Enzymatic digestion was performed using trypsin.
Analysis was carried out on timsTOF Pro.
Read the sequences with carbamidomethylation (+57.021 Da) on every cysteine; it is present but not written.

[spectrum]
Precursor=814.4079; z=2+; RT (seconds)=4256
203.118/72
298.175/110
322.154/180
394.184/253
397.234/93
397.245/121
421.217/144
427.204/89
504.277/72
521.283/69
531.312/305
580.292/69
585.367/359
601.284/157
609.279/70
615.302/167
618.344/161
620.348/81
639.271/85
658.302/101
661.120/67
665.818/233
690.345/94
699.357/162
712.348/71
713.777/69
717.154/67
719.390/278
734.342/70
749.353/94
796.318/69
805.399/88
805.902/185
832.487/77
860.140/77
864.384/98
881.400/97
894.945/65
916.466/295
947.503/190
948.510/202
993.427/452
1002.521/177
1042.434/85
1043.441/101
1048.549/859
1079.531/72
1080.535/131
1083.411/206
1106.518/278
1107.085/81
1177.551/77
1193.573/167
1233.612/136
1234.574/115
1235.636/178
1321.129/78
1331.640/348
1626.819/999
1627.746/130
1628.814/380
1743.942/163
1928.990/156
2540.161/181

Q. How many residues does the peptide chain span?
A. The peptide is 14 residues long.

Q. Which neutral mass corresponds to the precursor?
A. 1626.801 Da, obtained as 2 × (m/z − 1.00728).

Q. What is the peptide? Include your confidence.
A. MVYWTDITSPSISK
ID confidence: 0.99

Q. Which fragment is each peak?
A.
1048.55 y10
531.31 y5
719.39 y7
394.18 b3
948.51 y9+i
947.50 y9
699.36 y12^2
618.34 y6
298.18 int. PSI
690.35 y12-H2O^2
805.40 precursor-H2O^2
203.12 a2